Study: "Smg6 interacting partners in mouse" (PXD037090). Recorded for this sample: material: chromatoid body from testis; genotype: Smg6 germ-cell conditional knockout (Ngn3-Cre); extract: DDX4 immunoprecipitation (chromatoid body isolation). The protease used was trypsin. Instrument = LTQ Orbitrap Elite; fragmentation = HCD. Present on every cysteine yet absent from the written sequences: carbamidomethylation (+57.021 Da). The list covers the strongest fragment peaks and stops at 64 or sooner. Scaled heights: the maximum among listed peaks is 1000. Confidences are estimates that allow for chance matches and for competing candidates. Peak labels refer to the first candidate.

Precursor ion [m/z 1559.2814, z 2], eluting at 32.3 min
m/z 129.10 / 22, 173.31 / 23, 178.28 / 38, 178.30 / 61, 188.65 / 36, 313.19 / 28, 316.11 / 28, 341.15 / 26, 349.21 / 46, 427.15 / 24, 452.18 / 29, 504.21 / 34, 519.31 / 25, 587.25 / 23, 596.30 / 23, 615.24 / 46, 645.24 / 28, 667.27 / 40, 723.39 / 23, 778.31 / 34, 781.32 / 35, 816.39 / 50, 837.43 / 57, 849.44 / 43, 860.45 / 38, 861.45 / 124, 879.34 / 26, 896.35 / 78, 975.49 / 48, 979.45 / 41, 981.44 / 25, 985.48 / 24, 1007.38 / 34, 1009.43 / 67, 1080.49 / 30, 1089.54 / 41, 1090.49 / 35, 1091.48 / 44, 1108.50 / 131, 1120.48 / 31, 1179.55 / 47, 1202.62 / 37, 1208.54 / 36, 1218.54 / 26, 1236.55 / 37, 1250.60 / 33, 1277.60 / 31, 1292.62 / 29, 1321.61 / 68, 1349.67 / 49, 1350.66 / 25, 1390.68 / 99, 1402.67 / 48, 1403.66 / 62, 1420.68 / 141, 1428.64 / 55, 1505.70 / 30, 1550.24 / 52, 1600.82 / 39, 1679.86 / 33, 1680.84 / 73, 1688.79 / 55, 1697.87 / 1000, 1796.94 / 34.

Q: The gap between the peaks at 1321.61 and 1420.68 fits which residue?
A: Taking the difference yields 99.07, in agreement with valine (V), residue mass 99.07.

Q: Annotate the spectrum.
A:
349.21,y3 +TTK
519.31,y5 +AV
861.45,y8 +PMN
975.49,y9 +N
1089.54,y10 +N
1202.62,y11 +L
1390.68,y13 +GM
1600.82,y15 +PI
1697.87,y16 +P
849.44,y16^2
1796.94,y17 +V
313.19,b3 +AIQ
596.30,b6 +PDA
816.39,b8 +GY
979.45,b9 +Y
1321.61,b12 +NDL
1420.68,b13 +V
129.10,y1-H2O
1679.86,y16-H2O
1680.84,y16-NH3
1402.67,b13-H2O
1403.66,b13-NH3
341.15,internal-QPD
504.21,internal-PDAGY
667.27,internal-PDAGYY

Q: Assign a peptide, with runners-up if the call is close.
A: AIQPDAGYYNDLVPPIGMLNNPMNAVTTK
Chance of being right: 99%
Runners-up: none found

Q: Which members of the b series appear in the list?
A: b3, b6, b8, b9, b12 and b13.

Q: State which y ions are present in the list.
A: y3, y5, y8, y9, y10, y11, y13, y15, y16 and y17.

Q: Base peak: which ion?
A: m/z 1697.87 is y16: the last 16 residues (PPIGMLNNPMNAVTTK), charge 1+.